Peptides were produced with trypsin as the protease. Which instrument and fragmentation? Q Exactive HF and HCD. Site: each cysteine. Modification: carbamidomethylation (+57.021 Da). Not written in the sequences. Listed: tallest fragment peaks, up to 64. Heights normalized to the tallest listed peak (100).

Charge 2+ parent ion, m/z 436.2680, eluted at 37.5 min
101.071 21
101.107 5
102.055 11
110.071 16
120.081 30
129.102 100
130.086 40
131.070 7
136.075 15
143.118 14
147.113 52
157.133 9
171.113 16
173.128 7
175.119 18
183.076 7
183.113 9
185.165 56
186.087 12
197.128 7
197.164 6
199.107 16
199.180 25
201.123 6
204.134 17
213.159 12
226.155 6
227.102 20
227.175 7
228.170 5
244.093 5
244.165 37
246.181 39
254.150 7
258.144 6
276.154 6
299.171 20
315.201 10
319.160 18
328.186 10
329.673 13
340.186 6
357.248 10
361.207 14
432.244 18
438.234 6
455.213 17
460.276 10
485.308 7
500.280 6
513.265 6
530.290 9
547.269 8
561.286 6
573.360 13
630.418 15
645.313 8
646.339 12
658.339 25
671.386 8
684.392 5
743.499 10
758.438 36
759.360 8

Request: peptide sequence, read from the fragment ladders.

For the precursor at m/z 436.2680 in charge state 2+, the neutral mass is 870.521 Da.

y ions in order from the C-terminus, measured from water plus a proton (19.018):
y1 147.113: +128.095 = K
y2 246.181: +99.068 = V
y3 361.207: +115.026 = D
y4 460.276: +99.069 = V
y5 573.360: +113.084 = L/I
y7 758.438: +185.078 = a gap, perhaps A + N, or G + Q
Gap between the last y ion and the whole peptide (MH+): 113.09 = L/I

Reading from the N-terminal end, the b series starts at a proton (1.007):
b2 171.113: +170.106 = a gap, perhaps A + V, or G + L/I
b3 299.171: +128.058 = Q

Joining the ladders at b 171.113 and y 758.438: 57.01 = G

matched_peptide = IGQLVDVK; calculated_mass = 870.517 Da. The steps do not tell L from I, so the letters chosen there are not shown by the ladders.

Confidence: 0.90
Assigned peaks:
- y1, 147.113
- y2, 246.181
- y3, 361.207
- y4, 460.276
- y5, 573.360
- y7, 758.438
- b2, 171.113
- b3, 299.171
- y1-H2O, 129.102
- y1-NH3, 130.086
- y2-H2O, 228.170
- y6-NH3, 684.392
- a2, 143.118
- int LVD, 328.186
- immonium Q, 101.071
- immonium K, 101.107